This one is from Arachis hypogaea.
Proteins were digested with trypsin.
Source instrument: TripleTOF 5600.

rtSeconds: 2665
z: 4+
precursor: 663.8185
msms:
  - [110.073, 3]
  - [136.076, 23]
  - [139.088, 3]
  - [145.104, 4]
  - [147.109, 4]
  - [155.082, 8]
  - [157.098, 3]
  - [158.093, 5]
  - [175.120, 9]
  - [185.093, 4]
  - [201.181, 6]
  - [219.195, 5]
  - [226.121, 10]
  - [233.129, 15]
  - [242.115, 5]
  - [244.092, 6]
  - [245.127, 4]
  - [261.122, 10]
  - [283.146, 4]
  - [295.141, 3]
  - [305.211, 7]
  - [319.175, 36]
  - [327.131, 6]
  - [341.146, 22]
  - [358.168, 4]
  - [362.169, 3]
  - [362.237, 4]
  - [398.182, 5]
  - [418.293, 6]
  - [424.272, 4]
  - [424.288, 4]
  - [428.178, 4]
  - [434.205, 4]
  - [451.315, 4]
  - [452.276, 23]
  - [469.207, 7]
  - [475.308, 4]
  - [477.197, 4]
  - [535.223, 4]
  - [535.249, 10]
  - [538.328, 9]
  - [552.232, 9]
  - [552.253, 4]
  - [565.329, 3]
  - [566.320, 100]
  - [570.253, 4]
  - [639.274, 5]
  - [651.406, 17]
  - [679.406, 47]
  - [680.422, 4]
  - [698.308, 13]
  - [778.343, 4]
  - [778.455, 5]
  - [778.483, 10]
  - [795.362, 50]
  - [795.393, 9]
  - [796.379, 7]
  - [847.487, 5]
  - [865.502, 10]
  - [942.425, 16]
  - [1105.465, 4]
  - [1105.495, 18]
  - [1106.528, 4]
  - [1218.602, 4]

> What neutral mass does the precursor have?
2651.245 Da, obtained as 4 × (m/z − 1.00728).

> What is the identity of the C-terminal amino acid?
R, arginine.

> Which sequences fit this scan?
(itraq8)-FNIVSPGADQTIYFPYTDGSR (high, 99%)

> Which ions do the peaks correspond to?
136.076 [imm Y]; 155.082 [int(PG)]; 157.098 [int(SP-CO)]; 158.093 [y1-NH3]; 175.120 [y1]; 185.093 [int(SP)]; 226.121 [int(PGA)]; 233.129 [int(PY-CO)]; 242.115 [int(SPG)]; 244.092 [int(DQ)]; 245.127 [y2-NH3]; 261.122 [int(PY)]; 305.211 [intact tag]; 319.175 [y3]; 341.146 [y6-NH3++]; 362.169 [int(PYT)]; 398.182 [y7++]; 424.288 [a1]; 434.205 [y4]; 452.276 [b1]; 469.207 [int(PGADQ)]; 477.197 [int(PYTD)]; 535.249 [y5]; 538.328 [a2]; 566.320 [b2]; 570.253 [int(PGADQT)]; 651.406 [a3]; 679.406 [b3]; 698.308 [y6]; 778.343 [y7-NH3]; 778.483 [b4]; 795.362 [y7]; 796.379 [y7 13C]; 847.487 [b5-H2O]; 865.502 [b5]; 942.425 [y8]; 1105.495 [y9]; 1218.602 [y10]